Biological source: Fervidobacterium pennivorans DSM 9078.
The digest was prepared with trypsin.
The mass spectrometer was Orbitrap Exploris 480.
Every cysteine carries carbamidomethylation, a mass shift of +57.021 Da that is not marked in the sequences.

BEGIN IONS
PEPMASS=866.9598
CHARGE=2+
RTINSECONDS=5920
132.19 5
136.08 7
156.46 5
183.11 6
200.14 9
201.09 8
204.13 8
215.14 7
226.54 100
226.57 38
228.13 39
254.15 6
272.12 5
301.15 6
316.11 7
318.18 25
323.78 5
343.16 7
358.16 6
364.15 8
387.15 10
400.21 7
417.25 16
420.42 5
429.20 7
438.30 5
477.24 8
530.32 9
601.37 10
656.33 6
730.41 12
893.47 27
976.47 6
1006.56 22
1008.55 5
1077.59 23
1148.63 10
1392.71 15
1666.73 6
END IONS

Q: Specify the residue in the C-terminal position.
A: The residue is lysine (K).

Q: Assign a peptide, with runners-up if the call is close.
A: GGIIDEAALYEALVNGK
Assignment confidence: 99%

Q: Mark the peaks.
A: {"y2+ +GK": 204.13, "y3+ +N": 318.18, "y4+ +V": 417.25, "y5+ +L": 530.32, "y6+ +A": 601.37, "y7+ +E": 730.41, "y8+ +Y": 893.47, "y9+ +L": 1006.56, "y10+ +A": 1077.59, "y11+ +A": 1148.63, "y13+ +DE": 1392.71, "b3+ +GGI": 228.13, "b7+": 656.33, "y3-NH3+": 301.15, "y4-NH3+": 400.21, "a3+": 200.14, "EA internal": 201.09, "EAA internal": 272.12, "DEA internal": 316.11, "IDE internal": 358.16, "YEA internal": 364.15, "DEAA internal": 387.15, "IDEA internal": 429.20, "ALYE internal": 477.24, "imm(Y)": 136.08}

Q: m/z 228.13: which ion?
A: What appears at m/z 228.13 is b3+, namely the first 3 residues (GGI), charge 1+.

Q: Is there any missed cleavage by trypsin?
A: No.

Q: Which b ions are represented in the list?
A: b3 and b7.

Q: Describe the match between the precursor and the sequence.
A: The mass error is +0.4 ppm, as the calculated m/z is 866.9594.